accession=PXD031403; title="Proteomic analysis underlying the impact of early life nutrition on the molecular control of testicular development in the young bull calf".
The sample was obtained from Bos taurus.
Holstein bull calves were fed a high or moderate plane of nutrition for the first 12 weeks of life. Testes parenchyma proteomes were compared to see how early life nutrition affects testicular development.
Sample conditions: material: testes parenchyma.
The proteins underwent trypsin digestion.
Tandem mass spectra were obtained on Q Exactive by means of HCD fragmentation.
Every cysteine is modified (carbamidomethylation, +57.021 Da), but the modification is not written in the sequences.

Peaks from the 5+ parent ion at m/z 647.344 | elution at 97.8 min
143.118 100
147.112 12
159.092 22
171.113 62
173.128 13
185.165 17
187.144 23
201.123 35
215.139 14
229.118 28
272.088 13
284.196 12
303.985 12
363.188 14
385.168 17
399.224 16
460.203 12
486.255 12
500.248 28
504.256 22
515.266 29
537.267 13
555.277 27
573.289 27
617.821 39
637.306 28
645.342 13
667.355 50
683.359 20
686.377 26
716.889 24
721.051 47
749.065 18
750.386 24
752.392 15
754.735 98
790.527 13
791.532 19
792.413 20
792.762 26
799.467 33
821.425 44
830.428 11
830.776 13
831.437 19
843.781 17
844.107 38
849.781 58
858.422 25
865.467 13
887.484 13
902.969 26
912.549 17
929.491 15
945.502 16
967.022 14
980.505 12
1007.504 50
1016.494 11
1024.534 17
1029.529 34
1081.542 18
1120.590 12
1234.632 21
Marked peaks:
  147.112 y(1)
  363.188 y(3)
  500.248 y(4)
  637.306 y(5)
  750.386 y(6)
  821.425 y(7)
  1007.504 y(8)
  504.256 y(8)²⁺
  1120.590 y(9)
  1234.632 y(10)
  617.821 y(10)²⁺
  667.355 y(11)²⁺
  716.889 y(12)²⁺
  902.969 y(16)²⁺
  967.022 y(17)²⁺
  1024.534 y(18)²⁺
  683.359 y(18)³⁺
  721.051 y(19)³⁺
  754.735 y(20)³⁺
  830.776 y(22)³⁺
  849.781 y(23)³⁺
  887.484 y(24)³⁺
  945.502 y(26)³⁺
  171.113 b(2)
  284.196 b(3)
  399.224 b(4)
  486.255 b(5)
  573.289 b(6)
  686.377 b(7)
  858.422 b(9)
  1029.529 b(29)³⁺
  865.467 y(15)-H2O²⁺
  555.277 b(6)-H2O
  143.118 a(2)
  830.428 a(9)
  173.128 internal SI-CO
  187.144 internal LT-CO
  201.123 internal SI
  215.139 internal LT
  229.118 internal ID
  159.092 immonium W
Rank 1: AVIDSSIGDLTIDKGTDVVVNLWALHHSEK
Posterior probability: 0.99
Could also be: none found
Modified residues: none
Formula: C143H230N38O47
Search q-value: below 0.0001
Measured neutral mass: 3231.684 Da
Order not fixed by the main ion series: A1-V2, G15-V18, S28-E29